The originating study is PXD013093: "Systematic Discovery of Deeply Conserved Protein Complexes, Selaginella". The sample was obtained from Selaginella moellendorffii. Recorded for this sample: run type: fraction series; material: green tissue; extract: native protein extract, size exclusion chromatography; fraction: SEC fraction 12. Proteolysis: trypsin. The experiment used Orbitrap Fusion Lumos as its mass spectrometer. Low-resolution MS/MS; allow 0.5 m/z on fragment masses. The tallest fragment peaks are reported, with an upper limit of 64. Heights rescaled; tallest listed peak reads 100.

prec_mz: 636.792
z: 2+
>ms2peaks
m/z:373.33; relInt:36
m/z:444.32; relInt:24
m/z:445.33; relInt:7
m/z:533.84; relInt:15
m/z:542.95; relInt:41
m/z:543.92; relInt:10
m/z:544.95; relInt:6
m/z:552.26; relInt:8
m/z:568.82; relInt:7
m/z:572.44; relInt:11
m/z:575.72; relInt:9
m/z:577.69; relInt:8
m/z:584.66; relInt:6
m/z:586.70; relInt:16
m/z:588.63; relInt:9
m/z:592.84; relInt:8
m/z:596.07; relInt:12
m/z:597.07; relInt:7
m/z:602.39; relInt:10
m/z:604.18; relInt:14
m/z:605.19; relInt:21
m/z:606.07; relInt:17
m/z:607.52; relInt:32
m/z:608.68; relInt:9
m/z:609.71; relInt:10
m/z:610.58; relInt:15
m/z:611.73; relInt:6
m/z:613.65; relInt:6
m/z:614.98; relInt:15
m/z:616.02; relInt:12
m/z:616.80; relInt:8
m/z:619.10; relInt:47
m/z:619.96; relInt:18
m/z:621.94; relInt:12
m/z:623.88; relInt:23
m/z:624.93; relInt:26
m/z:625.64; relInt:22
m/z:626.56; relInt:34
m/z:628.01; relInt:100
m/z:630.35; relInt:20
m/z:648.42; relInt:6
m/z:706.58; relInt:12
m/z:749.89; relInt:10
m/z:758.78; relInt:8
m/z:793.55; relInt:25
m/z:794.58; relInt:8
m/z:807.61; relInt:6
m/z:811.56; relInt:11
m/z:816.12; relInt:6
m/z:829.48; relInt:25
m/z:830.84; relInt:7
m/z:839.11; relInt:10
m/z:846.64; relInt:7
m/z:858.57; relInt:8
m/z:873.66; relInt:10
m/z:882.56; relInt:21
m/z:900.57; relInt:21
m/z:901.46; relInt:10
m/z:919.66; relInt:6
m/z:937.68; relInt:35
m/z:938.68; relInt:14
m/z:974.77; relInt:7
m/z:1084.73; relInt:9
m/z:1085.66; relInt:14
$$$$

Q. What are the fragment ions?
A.
ion	m/z
y3	373.33
y4	444.32
y4 M+1	445.33
y10++	542.95
y5	607.52
y5 M+1	608.68
parent-H2O++	628.01
b7-H2O	648.42
y6	706.58
y7	793.55
y7 M+1	794.58
b8	829.48
b9-H2O	882.56
b9	900.57
b9 M+1	901.46
y9-H2O	919.66
y9	937.68
y9 M+1	938.68
y10	1084.73

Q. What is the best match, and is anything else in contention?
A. TSM[Oxidation]GSSVYAPEK [99%]

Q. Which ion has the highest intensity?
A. That peak, m/z 628.01, is parent-H2O++: the whole peptide after loss of water.

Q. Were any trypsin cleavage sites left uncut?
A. No, none.

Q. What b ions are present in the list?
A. b8 and b9.